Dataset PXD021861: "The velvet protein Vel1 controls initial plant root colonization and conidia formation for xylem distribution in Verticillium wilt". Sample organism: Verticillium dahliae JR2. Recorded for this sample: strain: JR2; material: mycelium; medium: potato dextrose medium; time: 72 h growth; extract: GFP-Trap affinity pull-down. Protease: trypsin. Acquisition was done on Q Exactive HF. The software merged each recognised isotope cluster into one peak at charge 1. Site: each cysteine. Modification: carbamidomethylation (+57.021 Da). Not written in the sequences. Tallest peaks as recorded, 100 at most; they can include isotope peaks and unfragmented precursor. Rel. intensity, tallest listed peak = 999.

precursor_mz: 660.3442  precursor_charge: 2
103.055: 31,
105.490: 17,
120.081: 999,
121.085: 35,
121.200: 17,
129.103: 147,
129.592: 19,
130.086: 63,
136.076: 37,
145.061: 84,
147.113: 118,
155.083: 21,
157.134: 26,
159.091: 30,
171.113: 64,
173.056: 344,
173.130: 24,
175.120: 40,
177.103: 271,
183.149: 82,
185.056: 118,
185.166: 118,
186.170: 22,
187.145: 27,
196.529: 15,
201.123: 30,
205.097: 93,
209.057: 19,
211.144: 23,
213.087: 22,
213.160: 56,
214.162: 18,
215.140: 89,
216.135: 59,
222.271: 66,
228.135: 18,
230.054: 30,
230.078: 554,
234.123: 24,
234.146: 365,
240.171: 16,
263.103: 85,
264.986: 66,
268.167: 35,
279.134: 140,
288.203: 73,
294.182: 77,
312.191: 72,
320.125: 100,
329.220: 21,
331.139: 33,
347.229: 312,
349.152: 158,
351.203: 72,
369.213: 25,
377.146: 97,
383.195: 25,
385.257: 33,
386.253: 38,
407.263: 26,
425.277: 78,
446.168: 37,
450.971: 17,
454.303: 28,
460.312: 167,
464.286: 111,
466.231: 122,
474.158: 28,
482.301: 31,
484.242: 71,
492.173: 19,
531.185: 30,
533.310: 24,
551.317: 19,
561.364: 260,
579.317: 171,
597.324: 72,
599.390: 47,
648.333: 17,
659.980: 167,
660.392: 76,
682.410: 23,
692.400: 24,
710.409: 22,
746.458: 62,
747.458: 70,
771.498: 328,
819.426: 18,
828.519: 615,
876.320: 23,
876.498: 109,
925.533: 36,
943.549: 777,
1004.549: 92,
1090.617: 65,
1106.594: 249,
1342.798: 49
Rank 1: N[Deamidated]GGFDGPITIISK
Confidence: almost certain
Chemical formula: C59H94N14O20
Calculated monoisotopic mass: 1318.6769 Da
Bonds covered: 10 of 12
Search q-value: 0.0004
Measured neutral mass: 1318.674 Da
Order not shown by the fragments: N1-G2, P7-I8
Marked peaks:
147.113,y1
234.146,y2
347.229,y3
460.312,y4
561.364,y5
771.498,y7
386.253,y7^2
828.519,y8
943.549,y9
1090.617,y10
173.056,b2
230.078,b3
377.146,b4
492.173,b5
129.103,y1-H2O
130.086,y1-NH3
216.135,y2-H2O
329.220,y3-H2O
925.533,y9-H2O
474.158,b5-H2O
531.185,b6-H2O
145.061,a2
349.152,a4
155.083,GP internal
173.130,IS-CO internal
177.103,GF-CO internal
183.149,PI-CO internal
187.145,IT-CO internal
201.123,IS internal
205.097,GF internal
211.144,PI internal
215.140,IT internal
263.103,FD internal
268.167,GPI internal
294.182,PIT-H2O internal
312.191,PIT internal
320.125,GFD internal
369.213,GPIT internal
383.195,DGPI internal
425.277,PITI internal
120.081,immonium F
121.085,immonium F M+1